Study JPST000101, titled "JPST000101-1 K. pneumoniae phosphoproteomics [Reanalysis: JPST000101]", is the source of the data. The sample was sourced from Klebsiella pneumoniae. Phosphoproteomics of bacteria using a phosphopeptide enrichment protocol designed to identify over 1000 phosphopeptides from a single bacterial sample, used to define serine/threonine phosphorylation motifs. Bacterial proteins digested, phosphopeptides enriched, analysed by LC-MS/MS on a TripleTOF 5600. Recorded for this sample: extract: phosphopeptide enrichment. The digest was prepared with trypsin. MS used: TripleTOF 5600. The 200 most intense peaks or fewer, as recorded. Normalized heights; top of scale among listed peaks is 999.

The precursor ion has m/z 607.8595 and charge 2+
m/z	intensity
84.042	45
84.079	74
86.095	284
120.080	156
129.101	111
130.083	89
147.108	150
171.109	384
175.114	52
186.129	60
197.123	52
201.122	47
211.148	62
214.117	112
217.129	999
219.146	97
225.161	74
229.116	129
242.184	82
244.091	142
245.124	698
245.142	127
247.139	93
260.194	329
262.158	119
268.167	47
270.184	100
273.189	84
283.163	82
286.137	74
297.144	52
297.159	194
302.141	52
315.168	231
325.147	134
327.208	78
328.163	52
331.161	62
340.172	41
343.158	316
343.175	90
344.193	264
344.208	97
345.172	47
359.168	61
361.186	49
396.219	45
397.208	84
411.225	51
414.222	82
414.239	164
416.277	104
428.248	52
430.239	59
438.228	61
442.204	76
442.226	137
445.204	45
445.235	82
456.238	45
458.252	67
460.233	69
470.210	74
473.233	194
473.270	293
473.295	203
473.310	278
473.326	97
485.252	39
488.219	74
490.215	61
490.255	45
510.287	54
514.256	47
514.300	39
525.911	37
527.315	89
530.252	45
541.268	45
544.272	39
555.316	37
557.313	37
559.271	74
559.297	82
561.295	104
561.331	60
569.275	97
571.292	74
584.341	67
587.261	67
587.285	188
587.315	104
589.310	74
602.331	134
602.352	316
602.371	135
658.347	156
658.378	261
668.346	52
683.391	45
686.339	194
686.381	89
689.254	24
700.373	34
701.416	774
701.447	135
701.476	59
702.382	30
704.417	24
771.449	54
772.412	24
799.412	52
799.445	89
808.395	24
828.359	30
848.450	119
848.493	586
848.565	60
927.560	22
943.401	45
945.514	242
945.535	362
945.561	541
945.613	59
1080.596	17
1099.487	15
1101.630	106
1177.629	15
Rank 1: IGVPFVEGGVIK, probability 0.99
PTMs: none; Theoretical neutral mass: 1213.7071 Da; Precursor error: -2.1 ppm; Bond coverage: 8 of 11; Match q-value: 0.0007; Protein's organism: Klebsiella pneumoniae; Precursor neutral mass: 1213.704 Da; Residues whose order the peaks leave open: G2-V3, G9-V10, I11-K12
Ion assignments: 260.19 y2, 473.31 y5, 602.35 y6, 701.42 y7, 848.49 y8, 945.54 y9, 473.27 y9^2, 1101.63 y11, 270.18 b3, 514.30 b5, 799.45 b8, 129.10 y1-H2O, 584.34 y6-H2O, 242.18 a3, 214.12 int. GGV, 244.09 int. EGG, 587.29 int. PFVEGG, 84.08 immonium K-NH3, 86.10 immonium L/I, 120.08 immonium F